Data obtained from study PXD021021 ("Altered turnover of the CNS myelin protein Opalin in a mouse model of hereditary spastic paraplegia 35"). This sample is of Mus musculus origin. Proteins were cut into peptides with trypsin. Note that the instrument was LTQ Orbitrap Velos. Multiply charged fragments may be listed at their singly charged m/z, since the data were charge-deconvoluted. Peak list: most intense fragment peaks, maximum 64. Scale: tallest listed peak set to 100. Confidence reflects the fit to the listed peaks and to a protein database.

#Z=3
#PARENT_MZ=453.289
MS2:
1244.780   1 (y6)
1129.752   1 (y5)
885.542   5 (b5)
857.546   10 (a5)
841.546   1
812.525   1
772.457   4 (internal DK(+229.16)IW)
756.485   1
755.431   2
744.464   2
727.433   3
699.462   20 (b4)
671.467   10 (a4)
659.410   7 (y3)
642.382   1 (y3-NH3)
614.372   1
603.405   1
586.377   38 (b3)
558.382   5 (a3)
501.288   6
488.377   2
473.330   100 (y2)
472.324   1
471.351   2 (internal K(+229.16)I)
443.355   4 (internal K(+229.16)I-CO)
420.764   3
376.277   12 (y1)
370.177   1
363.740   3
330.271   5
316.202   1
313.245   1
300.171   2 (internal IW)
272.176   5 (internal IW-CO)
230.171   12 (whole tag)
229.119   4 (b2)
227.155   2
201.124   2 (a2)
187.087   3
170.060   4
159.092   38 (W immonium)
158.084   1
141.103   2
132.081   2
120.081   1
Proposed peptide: IDK(+229.16)IWPK(+229.16) (prob. 0.60) or LDK(+229.16)IWPK(+229.16) (prob. 0.25)
Mass alone cannot separate the I and L versions.
Neutral mass: 1356.845 Da